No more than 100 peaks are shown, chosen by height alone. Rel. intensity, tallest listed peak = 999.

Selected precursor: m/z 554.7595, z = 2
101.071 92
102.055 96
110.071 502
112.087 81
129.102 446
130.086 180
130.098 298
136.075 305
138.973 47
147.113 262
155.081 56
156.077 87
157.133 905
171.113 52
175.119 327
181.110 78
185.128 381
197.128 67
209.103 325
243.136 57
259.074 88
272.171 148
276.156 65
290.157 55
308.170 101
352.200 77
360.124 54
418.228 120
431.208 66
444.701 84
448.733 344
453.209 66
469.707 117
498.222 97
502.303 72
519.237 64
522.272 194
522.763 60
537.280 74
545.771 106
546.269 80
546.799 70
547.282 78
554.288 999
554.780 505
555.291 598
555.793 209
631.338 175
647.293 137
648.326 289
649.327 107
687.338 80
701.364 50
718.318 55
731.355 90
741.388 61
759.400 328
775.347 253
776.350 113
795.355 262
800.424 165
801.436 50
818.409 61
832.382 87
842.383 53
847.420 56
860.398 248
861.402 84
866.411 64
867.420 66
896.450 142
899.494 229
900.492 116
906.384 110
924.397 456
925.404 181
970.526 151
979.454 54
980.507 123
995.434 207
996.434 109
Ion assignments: y1 = 147.113 | y2 = 276.156 | y4 = 418.228 | y6 = 648.326 | y7 = 795.355 | y8 = 924.397 | y9 2+ = 519.237 | b2 = 185.128 | y1-H2O = 129.102 | y1-NH3 = 130.086 | y7-CH4SO = 731.355 | y8-CH4SO = 860.398 | y8-H2O = 906.384 | a2 = 157.133 | precursor-CH4SO 2+ = 522.763 | immonium E = 102.055 | y6 M+1 = 649.327 | y8-CH4SO M+1 = 861.402 | y8 M+1 = 925.404
Putative peptide: ALEM(ox)TEAAEK (90%)
Formula: C45H77N11O19S
Calculated monoisotopic mass: 1107.5118 Da
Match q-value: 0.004
Order taken from the database: T5-E6

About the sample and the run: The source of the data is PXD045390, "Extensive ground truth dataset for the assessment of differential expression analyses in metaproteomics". Protein digestion was performed with trypsin. How were the spectra acquired? On Orbitrap Exploris 480, using HCD.